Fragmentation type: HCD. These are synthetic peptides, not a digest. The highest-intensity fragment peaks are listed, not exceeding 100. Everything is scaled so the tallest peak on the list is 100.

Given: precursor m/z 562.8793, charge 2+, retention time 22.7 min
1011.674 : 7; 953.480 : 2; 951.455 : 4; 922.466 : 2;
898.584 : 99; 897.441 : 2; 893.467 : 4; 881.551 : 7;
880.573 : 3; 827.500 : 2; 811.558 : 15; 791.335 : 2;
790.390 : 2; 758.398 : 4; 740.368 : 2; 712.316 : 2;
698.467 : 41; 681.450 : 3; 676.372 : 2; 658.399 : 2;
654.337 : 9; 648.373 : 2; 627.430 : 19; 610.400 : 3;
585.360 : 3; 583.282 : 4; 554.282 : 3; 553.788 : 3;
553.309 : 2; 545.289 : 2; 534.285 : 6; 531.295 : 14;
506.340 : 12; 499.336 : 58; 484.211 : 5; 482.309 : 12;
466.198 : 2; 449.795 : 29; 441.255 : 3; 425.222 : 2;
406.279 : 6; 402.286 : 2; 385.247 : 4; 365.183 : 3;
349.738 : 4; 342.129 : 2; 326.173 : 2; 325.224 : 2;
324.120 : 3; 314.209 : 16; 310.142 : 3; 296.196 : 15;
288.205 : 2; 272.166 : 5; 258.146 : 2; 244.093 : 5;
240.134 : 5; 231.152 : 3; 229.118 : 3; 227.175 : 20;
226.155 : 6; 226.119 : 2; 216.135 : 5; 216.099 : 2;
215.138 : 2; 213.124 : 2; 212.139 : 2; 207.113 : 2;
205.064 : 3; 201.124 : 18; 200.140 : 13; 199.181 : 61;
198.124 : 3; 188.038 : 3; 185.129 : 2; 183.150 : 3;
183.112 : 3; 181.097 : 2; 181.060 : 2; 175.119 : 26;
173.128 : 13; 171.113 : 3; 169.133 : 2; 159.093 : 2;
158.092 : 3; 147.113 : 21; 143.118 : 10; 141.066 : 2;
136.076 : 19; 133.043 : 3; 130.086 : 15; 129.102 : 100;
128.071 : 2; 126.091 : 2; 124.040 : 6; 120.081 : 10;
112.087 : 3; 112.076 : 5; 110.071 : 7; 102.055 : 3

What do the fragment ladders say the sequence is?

In neutral form, the 2+ precursor at m/z 562.8793 has a mass of 1123.744 Da.

Series: y; read from: C-terminus; start: water plus a proton (19.018):
y1 175.119: +156.101 = R
y3 402.286: +227.167 = perhaps K + V (order unknown)
y4 499.336: +97.050 = P
y5 627.430: +128.094 = K
y6 698.467: +71.037 = A
y7 811.558: +113.091 = L/I
y8 898.584: +87.026 = S
y9 1011.674: +113.090 = L/I
Last y ion to whole peptide (MH+): 113.08 = L/I

b series, reading in from the N-terminus, initial value a proton (1.007):
b2 227.175: +226.168 = perhaps L/I + L/I
b3 314.209: +87.034 = S

What the steps support is LLSLAKP<gap 227.167>R; they leave the rest open. L is written for L/I.

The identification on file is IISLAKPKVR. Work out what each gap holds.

227.167 Da is KV, whose residues add up to 227.163.
Its calculated mass is 1123.744 Da, and the precursor gives 1123.744.

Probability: 99%
Fragment annotation:
898.584 y8
199.181 a2
499.336 y4
698.467 y6
449.795 y8(2+)
175.119 y1
227.175 b2
627.430 y5
201.124 int IS
314.209 b3
296.196 b3-H2O
811.558 y7
173.128 int IS-CO
200.140 int AK
506.340 y9(2+)
482.309 y4-NH3
881.551 y8-NH3
1011.674 y9
226.155 int KP
406.279 y7(2+)
385.247 int ISLA
349.738 y6(2+)
158.092 y1-NH3
610.400 y5-NH3
183.112 int IS-H2O
880.573 y8-H2O
112.087 R-NH3 immonium
325.224 int PKV
402.286 y3
185.129 int LA